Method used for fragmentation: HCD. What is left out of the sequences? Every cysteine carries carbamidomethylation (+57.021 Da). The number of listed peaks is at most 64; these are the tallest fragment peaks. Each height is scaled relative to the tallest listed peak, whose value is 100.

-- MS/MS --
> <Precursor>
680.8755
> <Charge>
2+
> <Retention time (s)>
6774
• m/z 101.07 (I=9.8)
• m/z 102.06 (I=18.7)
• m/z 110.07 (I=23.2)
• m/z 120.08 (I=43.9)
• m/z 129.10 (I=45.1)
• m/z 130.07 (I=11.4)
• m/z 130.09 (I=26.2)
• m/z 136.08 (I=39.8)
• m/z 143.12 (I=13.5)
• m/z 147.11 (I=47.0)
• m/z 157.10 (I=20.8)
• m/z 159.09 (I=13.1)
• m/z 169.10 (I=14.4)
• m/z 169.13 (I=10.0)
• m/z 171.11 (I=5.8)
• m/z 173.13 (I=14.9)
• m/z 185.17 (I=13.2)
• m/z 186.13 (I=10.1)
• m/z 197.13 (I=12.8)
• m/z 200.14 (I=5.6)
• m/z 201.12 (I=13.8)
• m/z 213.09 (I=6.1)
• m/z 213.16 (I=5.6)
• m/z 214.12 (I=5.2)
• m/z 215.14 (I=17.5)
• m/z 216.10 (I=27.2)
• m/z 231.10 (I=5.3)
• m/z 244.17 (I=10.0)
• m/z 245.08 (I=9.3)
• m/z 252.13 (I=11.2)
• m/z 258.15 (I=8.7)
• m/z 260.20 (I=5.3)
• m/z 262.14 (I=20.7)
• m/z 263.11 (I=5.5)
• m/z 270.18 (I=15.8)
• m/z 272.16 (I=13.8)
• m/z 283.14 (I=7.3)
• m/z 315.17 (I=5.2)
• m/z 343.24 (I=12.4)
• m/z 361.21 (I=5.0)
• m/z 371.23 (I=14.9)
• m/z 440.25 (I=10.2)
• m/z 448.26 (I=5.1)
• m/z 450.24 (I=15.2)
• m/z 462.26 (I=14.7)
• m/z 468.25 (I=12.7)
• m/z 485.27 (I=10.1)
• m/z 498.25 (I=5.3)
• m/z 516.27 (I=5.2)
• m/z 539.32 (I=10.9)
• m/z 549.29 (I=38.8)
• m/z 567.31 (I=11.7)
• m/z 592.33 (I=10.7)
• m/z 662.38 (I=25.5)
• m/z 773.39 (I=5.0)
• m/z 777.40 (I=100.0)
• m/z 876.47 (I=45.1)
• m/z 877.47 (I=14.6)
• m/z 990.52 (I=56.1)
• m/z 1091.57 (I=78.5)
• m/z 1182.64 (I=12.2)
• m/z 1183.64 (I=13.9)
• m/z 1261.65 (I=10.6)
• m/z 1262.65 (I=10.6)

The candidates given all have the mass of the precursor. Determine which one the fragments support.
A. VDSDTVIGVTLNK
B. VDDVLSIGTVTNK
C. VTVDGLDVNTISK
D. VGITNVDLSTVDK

The answer is D, VGITNVDLSTVDK.

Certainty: confident, 99%
Explained peaks:
- 147.11: y_1
- 262.14: y_2
- 361.21: y_3
- 462.26: y_4
- 549.29: y_5
- 662.38: y_6
- 777.40: y_7
- 876.47: y_8
- 990.52: y_9
- 1091.57: y_10
- 157.10: b_2
- 270.18: b_3
- 371.23: b_4
- 485.27: b_5
- 130.09: y_1-NH3
- 468.25: b_5-NH3
- 567.31: b_6-NH3
- 129.10: a_2
- 343.24: a_4
- 143.12: internal-GI-CO
- 171.11: internal-GI
- 173.13: internal-LS-CO
- 186.13: internal-NV-CO
- 197.13: internal-IT-H2O
- 201.12: internal-LS
- 214.12: internal-NV
- 215.14: internal-IT
- 216.10: internal-TN
- 272.16: internal-GIT
- 315.17: internal-TNV